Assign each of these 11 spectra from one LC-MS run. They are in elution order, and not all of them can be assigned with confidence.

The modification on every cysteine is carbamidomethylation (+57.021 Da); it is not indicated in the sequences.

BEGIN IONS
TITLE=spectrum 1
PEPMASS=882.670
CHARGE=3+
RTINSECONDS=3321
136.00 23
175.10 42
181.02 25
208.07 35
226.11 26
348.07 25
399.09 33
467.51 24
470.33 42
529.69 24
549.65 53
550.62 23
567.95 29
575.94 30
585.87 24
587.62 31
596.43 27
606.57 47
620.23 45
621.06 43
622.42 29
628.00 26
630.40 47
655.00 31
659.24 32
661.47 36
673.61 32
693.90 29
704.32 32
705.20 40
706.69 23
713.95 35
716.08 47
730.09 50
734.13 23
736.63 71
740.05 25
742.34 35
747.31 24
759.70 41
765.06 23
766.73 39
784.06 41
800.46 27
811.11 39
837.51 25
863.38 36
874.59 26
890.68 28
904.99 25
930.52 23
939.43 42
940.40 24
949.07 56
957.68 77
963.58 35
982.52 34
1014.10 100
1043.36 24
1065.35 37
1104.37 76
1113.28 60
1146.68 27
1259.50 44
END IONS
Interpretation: S(ph)SS(ph)PTLSTSQNHNSEDNDDASHR
Posterior probability: 30%
Competing matches: SS(ph)S(ph)PTLSTSQNHNSEDNDDASHR - 25%; SSS(ph)PT(ph)LSTSQNHNSEDNDDASHR - 10%; S(ph)S(ph)SPTLSTSQNHNSEDNDDASHR - 5%
Peak labels (top candidate): 175.10 y1; 399.09 y3; 470.33 y4; 529.69 y9++; 1259.50 y11; 630.40 y11++; 863.38 y15++; 575.94 y15+++; 957.68 y17++; 1014.10 y18++; 1113.28 y20++; 620.23 b5; 904.99 y16-H2O++; 982.52 b18-H3PO4++

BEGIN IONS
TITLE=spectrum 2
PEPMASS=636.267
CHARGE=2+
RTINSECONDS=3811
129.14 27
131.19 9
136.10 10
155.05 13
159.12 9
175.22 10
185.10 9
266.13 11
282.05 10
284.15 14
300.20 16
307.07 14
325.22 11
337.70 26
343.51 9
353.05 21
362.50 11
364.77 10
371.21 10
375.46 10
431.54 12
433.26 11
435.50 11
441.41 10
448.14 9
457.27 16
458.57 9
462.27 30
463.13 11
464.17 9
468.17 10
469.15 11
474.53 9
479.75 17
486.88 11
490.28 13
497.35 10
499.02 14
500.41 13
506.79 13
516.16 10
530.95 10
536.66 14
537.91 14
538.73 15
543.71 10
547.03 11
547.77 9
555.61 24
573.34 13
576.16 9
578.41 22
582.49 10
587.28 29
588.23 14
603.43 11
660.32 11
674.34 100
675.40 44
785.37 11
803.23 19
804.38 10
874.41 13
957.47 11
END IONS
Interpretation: ES(ph)TAEPDSLSR
Posterior probability: 55%
Competing matches: EST(ph)AEPDSLSR - 45%
Protein: Nucleus-vacuole junction protein 1 (NVJ1, P38881)
Peak labels (top candidate): 175.22 y1; 462.27 y4; 674.34 y6; 337.70 y6++; 803.23 y7; 874.41 y8; 469.15 b4; 300.20 b3-H3PO4; 371.21 b4-H3PO4; 587.28 precursor-H3PO4++; 463.13 y4 isotope; 675.40 y6 isotope; 804.38 y7 isotope

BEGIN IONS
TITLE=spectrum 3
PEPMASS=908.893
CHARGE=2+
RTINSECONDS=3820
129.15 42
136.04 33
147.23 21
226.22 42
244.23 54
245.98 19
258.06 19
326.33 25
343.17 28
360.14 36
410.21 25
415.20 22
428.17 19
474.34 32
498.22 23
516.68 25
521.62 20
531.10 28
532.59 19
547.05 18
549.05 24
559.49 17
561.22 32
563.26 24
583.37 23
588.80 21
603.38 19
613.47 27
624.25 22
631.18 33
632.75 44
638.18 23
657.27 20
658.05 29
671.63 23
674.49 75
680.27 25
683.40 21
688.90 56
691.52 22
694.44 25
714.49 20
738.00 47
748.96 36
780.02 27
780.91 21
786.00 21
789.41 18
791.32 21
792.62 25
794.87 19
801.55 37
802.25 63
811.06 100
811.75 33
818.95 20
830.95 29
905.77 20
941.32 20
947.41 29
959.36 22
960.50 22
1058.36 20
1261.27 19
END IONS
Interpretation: RSTT(ph)HDVGEIS(ph)NNVK
Posterior probability: 25%
Competing matches: RS(ph)TTHDVGEIS(ph)NNVK - 20%; RS(ph)TT(ph)HDVGEISNNVK - 15%; RST(ph)THDVGEIS(ph)NNVK - 15%
Peak labels (top candidate): 147.23 y1; 360.14 y3; 474.34 y4; 830.95 y14++; 244.23 b2; 343.17 y3-NH3; 624.25 y5-NH3; 226.22 b2-H2O; 428.17 b4-H3PO4; 680.27 b6-H3PO4; 129.15 a1; 498.22 a4

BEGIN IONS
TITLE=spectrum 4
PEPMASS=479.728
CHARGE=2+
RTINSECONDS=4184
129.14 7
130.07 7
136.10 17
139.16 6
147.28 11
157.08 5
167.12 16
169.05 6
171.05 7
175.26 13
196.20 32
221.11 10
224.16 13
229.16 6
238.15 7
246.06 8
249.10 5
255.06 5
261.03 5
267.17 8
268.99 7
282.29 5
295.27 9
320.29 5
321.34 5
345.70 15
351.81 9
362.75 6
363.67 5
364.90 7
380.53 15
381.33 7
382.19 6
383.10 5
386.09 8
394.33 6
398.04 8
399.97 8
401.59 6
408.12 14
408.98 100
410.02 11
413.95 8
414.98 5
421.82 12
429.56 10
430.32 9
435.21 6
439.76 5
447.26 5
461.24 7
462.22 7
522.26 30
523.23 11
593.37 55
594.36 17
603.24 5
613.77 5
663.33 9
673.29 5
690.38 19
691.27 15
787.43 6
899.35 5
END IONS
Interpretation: TS(ph)PAIYAR
Posterior probability: 90%
Competing matches: T(ph)SPAIYAR - 10%
Bond coverage: 4 of 7
Protein: COPII coat assembly protein SEC16 (SEC16, P48415)
Peak labels (top candidate): 246.06 y2; 522.26 y4; 593.37 y5; 690.38 y6; 345.70 y6++; 268.99 b2; 157.08 y1-H2O; 229.16 y2-NH3; 673.29 y6-NH3; 171.05 b2-H3PO4; 136.10 immonium Y; 523.23 y4 isotope; 594.36 y5 isotope

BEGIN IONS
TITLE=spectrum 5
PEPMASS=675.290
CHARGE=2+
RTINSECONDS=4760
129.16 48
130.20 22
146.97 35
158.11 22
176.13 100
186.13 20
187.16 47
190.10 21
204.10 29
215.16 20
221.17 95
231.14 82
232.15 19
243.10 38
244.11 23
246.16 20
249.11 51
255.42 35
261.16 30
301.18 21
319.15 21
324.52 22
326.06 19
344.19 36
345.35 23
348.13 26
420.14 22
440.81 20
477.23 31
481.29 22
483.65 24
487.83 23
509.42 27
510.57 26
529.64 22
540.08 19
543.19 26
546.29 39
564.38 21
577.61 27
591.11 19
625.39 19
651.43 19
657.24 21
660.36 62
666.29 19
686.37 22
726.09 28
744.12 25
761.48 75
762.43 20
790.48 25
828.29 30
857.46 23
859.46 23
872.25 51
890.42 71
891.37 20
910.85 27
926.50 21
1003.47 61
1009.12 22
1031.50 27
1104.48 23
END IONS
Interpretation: FTLETNS(ph)ESNK
Posterior probability: 95%
Bond coverage: 6 of 10
Protein: SIR4-interacting protein SIF2 (SIF2, P38262)
Peak labels: 146.97 y1; 261.16 y2; 348.13 y3; 477.23 y4; 859.46 y7; 249.11 b2; 129.16 y1-H2O; 243.10 y2-H2O; 546.29 y5-H3PO4; 660.36 y6-H3PO4; 761.48 y7-H3PO4; 890.42 y8-H3PO4; 1003.47 y9-H3PO4; 1104.48 y10-H3PO4; 231.14 b2-H2O; 344.19 b3-H2O; 221.17 a2; 666.29 precursor-H2O++; 762.43 y7-H3PO4 isotope; 891.37 y8-H3PO4 isotope

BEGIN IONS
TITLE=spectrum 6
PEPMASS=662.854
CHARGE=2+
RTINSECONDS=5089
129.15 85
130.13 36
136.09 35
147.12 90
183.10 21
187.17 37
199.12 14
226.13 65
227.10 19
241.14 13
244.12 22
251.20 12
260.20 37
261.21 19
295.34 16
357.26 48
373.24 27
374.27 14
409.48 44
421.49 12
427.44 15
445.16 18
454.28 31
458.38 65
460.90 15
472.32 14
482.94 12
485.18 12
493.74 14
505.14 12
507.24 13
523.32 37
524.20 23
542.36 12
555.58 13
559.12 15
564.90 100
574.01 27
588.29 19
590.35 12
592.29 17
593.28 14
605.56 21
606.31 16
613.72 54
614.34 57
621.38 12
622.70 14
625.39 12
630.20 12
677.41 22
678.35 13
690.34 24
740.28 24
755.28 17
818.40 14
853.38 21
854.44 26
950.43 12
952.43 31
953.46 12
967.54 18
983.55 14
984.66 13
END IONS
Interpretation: KDSNT(ph)NIVLLK
Posterior probability: 70%
Competing matches: KDS(ph)NTNIVLLK - 30%
Protein: Mannosyl phosphorylinositol ceramide synthase SUR1 (SUR1, P33300)
Peak labels (top candidate): 147.12 y1; 260.20 y2; 373.24 y3; 472.32 y4; 244.12 b2; 445.16 b4; 740.28 b6; 853.38 b7; 952.43 b8; 129.15 y1-H2O; 454.28 y4-H2O; 983.55 y9-H3PO4; 226.13 b2-H2O; 755.28 b7-H3PO4; 854.44 b8-H3PO4; 967.54 b9-H3PO4; 614.34 precursor-H3PO4++; 953.46 b8 isotope

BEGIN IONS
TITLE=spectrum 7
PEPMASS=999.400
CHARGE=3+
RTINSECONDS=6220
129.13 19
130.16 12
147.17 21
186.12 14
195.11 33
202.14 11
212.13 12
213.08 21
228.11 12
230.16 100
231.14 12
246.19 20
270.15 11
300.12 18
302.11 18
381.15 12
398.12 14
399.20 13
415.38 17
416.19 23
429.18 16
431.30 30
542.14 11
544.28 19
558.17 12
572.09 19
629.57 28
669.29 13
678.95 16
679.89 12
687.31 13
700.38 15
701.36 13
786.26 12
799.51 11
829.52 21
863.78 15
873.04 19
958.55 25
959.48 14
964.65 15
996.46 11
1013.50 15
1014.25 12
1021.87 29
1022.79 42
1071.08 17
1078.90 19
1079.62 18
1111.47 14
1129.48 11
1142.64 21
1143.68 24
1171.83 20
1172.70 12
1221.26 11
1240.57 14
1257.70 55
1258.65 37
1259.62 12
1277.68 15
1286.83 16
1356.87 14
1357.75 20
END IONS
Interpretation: TQNDGEIDS(ph)DEEEVDS(ph)DEERIGQVK
Posterior probability: 99%
Bond coverage: 9 of 24
Protein: Transcription elongation factor 1 (ELF1, P36053)
Peak labels: 147.17 y1; 246.19 y2; 431.30 y4; 544.28 y5; 700.38 y6; 829.52 y7; 415.38 y7++; 958.55 y8; 1240.57 y10; 230.16 b2; 129.13 y1-H2O; 1142.64 y10-H3PO4; 1257.70 y11-H3PO4; 629.57 y11-H3PO4++; 1013.50 y17-H3PO4++; 1071.08 y18-H3PO4++; 212.13 b2-H2O; 213.08 b2-NH3; 202.14 a2; 959.48 y8 isotope; 1258.65 y11-H3PO4 isotope

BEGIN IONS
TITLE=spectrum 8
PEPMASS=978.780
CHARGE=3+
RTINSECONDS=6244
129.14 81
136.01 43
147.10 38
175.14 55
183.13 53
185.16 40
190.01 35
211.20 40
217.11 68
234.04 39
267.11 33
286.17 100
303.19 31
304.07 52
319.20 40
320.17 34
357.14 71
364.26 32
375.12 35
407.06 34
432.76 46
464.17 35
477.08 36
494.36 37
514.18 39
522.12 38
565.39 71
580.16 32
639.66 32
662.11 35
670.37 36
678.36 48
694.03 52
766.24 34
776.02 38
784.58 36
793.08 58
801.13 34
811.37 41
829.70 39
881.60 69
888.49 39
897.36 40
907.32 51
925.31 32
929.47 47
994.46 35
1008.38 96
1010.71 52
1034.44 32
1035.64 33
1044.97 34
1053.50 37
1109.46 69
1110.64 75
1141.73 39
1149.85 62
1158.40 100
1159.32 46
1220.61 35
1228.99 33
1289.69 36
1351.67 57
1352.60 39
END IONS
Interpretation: TDSAFPLSSKDS(ph)PGINQTTNDITSSDR
Posterior probability: 75%
Competing matches: TDSAFPLS(ph)SKDSPGINQTTNDITSSDR - 15%; TDSAFPLSS(ph)KDSPGINQTTNDITSSDR - 10%
Protein: Histidine permease (HIP1, P06775)
Peak labels (top candidate): 175.14 y1; 464.17 y4; 565.39 y5; 678.36 y6; 907.32 y8; 1008.38 y9; 1109.46 y10; 1351.67 y12; 217.11 b2; 304.07 b3; 375.12 b4; 522.12 b5; 1034.44 b10; 1158.40 y21++ or y22-H3PO4++; 1352.60 y12 isotope

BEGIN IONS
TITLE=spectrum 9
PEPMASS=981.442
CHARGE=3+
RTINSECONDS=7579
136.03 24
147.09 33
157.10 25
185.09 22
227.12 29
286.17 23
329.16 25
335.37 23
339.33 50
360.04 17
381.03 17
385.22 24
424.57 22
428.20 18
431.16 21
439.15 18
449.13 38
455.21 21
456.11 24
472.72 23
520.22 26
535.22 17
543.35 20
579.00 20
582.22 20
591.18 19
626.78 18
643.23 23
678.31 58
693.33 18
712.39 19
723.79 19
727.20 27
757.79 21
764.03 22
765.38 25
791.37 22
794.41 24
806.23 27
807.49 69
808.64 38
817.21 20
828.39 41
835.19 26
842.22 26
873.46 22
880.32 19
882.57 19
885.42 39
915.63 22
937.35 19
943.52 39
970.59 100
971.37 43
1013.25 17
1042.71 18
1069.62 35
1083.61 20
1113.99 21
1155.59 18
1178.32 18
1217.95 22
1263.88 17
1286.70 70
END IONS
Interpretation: LATAVGENEISDS(ph)EETFVYESAANSTK
Posterior probability: 45%
Competing matches: LATAVGENEISDSEET(ph)FVYESAANSTK - 35%; LATAVGENEIS(ph)DSEETFVYESAANSTK - 15%
Protein: Vacuolar segregation protein 7 (VAC7, P53950)
Peak labels (top candidate): 147.09 y1; 335.37 y3; 449.13 y4; 520.22 y5; 591.18 y6; 678.31 y7; 807.49 y8; 970.59 y9; 1069.62 y10; 535.22 y10++; 723.79 y13++; 185.09 b2; 286.17 b3; 456.11 b5; 885.42 b9; 937.35 b17++; 431.16 y4-H2O; 880.32 y16-H3PO4++; 157.10 a2; 329.16 a4; 136.03 immonium Y; 808.64 y8 isotope

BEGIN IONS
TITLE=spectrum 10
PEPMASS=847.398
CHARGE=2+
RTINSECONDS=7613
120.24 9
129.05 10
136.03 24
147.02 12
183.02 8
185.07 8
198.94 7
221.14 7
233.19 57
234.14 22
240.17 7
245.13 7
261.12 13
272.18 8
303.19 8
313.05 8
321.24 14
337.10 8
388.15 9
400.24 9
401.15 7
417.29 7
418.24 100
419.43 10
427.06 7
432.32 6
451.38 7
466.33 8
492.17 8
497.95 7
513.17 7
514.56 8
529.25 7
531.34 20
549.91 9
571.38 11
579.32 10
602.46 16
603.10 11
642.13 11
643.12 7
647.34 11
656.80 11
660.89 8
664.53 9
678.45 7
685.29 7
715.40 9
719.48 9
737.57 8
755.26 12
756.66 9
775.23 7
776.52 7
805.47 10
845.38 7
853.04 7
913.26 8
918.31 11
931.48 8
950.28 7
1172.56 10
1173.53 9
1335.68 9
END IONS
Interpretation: FLYGS(ph)DSELALPSSK
Posterior probability: 75%
Competing matches: FLYGSDS(ph)ELALPSSK - 15%; FLY(ph)GSDSELALPSSK - 5%
Protein: Pre-mRNA polyadenylation factor FIP1 (FIP1, P45976)
Peak labels (top candidate): 147.02 y1; 234.14 y2; 321.24 y3; 418.24 y4; 531.34 y5; 602.46 y6; 715.40 y7; 931.48 y9; 466.33 y9++; 261.12 b2; 129.05 y1-H2O; 303.19 y3-H2O; 400.24 y4-H2O; 1172.56 y12-H3PO4; 1335.68 y13-H3PO4; 233.19 a2; 136.03 immonium Y; 419.43 y4 isotope; 1173.53 y12-H3PO4 isotope

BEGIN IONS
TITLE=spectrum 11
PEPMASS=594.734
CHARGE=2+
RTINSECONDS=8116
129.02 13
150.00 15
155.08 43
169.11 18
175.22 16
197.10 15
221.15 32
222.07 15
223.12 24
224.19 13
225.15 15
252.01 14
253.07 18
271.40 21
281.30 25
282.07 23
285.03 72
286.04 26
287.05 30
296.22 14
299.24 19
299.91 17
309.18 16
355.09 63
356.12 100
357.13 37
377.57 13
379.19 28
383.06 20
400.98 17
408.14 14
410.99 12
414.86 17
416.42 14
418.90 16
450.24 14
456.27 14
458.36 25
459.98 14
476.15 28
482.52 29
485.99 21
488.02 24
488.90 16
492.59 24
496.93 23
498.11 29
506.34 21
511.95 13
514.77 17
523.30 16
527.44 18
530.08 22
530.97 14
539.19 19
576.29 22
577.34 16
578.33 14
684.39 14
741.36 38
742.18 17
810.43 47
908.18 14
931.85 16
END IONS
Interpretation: S(ph)IS(ph)GGTFGFR
Posterior probability: 90%
Bond coverage: 5 of 9
Protein: Protein HBT1 (HBT1, Q07653)
Peak labels: 175.22 y1; 379.19 y3; 684.39 y6; 741.36 y7; 281.30 b2; 253.07 a2; 810.43 y8-H3PO4 or b7; 742.18 y7 isotope

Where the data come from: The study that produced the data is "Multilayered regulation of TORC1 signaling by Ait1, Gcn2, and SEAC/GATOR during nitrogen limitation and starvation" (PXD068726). Species of origin: Saccharomyces cerevisiae. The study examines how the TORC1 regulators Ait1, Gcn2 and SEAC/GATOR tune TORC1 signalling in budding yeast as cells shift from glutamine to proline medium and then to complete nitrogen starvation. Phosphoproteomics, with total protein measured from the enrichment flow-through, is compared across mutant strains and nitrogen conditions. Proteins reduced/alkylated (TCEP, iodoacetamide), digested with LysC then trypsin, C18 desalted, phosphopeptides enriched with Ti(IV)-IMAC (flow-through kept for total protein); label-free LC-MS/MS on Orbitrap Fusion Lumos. The peptides come from proteins digested with trypsin. The experiment used Orbitrap Fusion Lumos as its mass spectrometer. Fragments were measured at unit resolution, so match them within 0.5 m/z.